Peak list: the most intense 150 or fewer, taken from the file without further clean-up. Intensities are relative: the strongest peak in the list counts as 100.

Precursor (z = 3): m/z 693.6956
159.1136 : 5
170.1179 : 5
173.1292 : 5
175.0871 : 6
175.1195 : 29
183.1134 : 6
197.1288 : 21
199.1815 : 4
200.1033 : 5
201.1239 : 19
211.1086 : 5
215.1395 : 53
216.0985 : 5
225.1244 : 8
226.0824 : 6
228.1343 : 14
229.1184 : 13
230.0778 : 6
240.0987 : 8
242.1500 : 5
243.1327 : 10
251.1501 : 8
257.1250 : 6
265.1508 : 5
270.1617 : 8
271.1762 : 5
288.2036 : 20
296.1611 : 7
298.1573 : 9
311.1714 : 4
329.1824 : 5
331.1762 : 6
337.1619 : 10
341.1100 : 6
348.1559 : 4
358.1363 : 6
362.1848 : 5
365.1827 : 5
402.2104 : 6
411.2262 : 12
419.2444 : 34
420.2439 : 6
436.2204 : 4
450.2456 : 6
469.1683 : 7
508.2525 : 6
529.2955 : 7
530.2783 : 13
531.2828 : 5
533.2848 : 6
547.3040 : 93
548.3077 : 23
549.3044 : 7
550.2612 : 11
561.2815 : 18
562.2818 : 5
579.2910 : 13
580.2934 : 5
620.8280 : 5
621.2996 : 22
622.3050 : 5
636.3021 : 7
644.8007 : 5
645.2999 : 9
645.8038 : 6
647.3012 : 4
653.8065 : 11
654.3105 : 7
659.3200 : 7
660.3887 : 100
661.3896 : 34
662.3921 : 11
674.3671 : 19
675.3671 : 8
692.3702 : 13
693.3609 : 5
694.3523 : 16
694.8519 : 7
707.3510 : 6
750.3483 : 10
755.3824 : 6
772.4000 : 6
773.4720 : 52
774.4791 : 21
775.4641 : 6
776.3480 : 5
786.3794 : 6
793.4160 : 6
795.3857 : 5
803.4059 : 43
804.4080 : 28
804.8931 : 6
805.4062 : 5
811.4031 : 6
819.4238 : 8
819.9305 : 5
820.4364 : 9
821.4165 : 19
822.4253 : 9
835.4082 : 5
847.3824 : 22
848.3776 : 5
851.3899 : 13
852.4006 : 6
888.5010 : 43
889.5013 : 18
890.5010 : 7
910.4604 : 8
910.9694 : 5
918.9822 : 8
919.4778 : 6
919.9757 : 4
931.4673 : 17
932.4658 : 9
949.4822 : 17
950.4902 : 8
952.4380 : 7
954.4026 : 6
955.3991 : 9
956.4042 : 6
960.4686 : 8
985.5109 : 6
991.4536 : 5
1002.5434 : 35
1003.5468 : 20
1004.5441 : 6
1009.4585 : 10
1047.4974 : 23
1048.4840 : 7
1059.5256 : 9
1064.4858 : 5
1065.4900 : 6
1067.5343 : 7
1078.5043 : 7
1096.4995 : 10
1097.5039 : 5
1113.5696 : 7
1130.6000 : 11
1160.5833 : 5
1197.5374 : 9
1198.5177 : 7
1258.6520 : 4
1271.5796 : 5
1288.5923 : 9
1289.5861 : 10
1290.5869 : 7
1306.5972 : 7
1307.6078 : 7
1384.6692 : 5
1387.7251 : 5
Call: EIAQHLEQQNDLLQMIR - 99%
Molecular formula: C88H147N27O29S | Calculated monoisotopic mass: 2078.0579 Da | Precursor error: +3.4 ppm | Explained intensity: 67% | Protein match: Nuclear apoptosis-inducing factor 1 (NAIF1, Q69YI7) | Species: Homo sapiens | Measured neutral mass: 2078.065 Da | Order not fixed by the main ion series: E1-I2, A3-Q4, L6-E7
Interpreted peaks: y1 at 175.12; y2 at 288.20; y3 at 419.24; y4 at 547.30; y5 at 660.39; y6 at 773.47; y7 at 888.50; y8 at 1002.54; y9 at 1130.60; y10 at 1258.65; y13^2 at 819.42; y15^2 at 918.98; b2 at 243.13; b5 at 579.29; b7 at 821.42; b8 at 949.48; b11 at 1306.60; b11^2 at 653.81; y2-NH3 at 271.18; y4-H2O at 529.30; y4-NH3 at 530.28; y8-NH3 at 985.51; y9-NH3 at 1113.57; y10-H2O^2 at 620.83; y15-NH3^2 at 910.46; b2-H2O at 225.12; b3-H2O at 296.16; b5-H2O at 561.28; b6-H2O at 674.37; b7-H2O at 803.41; b8-H2O at 931.47; b9-H2O at 1059.53; b11-H2O at 1288.59; b11-NH3 at 1289.59; b11-H2O^2 at 644.80; b11-NH3^2 at 645.30; a2 at 215.14; internal-AQ at 200.10; internal-DL-CO at 201.12; internal-DL at 229.12; internal-ND at 230.08; internal-LQ at 242.15; internal-HL at 251.15; internal-QQ at 257.13; internal-AQH at 337.16; internal-QND at 358.14; internal-IAQH at 450.25; internal-QHLE at 508.25; y3+i at 420.24; y4-NH3+i at 531.28; y4+i at 548.31; b5-H2O+i at 562.28; b5+i at 580.29; b11-NH3^2+i at 645.80; b11^2+i at 654.31; y5+i at 661.39; y5+2i at 662.39; b6-H2O+i at 675.37; y6+i at 774.48; b7-H2O+i at 804.41; b7-H2O+2i at 805.41; y13^2+i at 819.93; b7+i at 822.43; y7+i at 889.50; y7+2i at 890.50; y15-NH3^2+i at 910.97; y15^2+i at 919.48; y15^2+2i at 919.98; b8-H2O+i at 932.47; b8+i at 950.49; y8+i at 1003.55; y8+2i at 1004.54; b11-NH3+i at 1290.59; b11+i at 1307.61

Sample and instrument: The sample analysed here came from Homo sapiens. Recorded for this sample: treatment: SP1 motif DNA; method: label-free; digestion: trypsin and LysC. Proteolytic enzyme: trypsin. The data were collected using HCD fragmentation.